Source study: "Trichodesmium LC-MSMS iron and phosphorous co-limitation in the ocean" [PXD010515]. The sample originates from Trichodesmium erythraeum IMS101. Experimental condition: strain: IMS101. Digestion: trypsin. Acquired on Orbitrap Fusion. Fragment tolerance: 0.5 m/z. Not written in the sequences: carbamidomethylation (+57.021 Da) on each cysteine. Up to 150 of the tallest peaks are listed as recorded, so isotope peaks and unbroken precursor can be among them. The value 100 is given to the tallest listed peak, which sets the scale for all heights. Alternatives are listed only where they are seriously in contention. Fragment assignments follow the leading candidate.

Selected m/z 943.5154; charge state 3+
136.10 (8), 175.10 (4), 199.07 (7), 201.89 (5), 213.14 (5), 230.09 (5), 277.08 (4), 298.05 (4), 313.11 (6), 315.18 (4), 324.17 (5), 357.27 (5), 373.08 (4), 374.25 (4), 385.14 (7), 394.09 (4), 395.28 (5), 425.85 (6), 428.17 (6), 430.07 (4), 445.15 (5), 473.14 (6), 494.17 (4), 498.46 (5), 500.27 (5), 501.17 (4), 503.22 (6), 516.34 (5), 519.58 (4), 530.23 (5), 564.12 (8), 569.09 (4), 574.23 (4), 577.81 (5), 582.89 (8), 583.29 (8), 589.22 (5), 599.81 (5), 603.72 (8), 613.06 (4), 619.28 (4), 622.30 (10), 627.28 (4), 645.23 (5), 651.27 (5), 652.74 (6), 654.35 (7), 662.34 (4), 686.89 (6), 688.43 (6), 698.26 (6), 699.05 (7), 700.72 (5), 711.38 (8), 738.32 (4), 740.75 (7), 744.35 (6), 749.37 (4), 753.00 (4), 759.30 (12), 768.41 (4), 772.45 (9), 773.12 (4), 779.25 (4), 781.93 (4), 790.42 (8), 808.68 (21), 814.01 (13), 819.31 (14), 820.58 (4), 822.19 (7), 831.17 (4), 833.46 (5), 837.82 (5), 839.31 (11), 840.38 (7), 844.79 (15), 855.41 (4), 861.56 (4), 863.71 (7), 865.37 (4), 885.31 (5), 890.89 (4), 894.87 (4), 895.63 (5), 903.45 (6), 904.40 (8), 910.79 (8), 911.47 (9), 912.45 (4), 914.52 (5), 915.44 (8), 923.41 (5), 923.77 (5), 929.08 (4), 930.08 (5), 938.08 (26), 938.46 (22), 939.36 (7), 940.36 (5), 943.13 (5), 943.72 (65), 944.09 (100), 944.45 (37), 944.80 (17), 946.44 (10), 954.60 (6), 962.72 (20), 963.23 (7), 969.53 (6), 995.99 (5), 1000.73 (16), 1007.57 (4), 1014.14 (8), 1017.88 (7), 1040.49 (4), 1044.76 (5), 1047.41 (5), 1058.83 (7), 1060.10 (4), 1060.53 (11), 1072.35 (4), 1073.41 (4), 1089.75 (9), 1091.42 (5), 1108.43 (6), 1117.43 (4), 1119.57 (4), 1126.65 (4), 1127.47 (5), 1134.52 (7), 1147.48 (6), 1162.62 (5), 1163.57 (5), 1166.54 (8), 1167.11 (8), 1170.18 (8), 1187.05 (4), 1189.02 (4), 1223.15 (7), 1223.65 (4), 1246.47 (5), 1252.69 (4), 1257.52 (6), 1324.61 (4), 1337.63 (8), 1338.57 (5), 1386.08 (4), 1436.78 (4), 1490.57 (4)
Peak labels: 175.10: y1 +R | 428.17: y3 +RP | 654.35: y5 +PE | 1163.57: y10 | 790.42: y14(2+) | 946.44: y17(2+) +PTN | 1060.53: y19(2+) +EV | 1117.43: y20(2+) +D | 1166.54: y21(2+) +P | 385.14: b3 +RDI | 839.31: b7 | 938.46: b8 +V | 1436.78: b13 | 833.46: b15(2+) +QT | 749.37: y6-H2O | 840.38: b7 13C | 939.36: b8 13C
Putative IDs:
1. RDILPDEVPTNVSQTPVLSLPERPR	0.90
Modifications: none
Molecular formula: C123H206N36O40
Error: +1.8 ppm
Protein: NADH-quinone oxidoreductase subunit J (Tery_1577, Q115G7)
Location: 169-193
Measured neutral mass: 2827.524 Da
Order not fixed by the main ion series: R1-I3, P9-N11, V12-S13, Q14-T15, P16-L20, P21-E22, R23-P24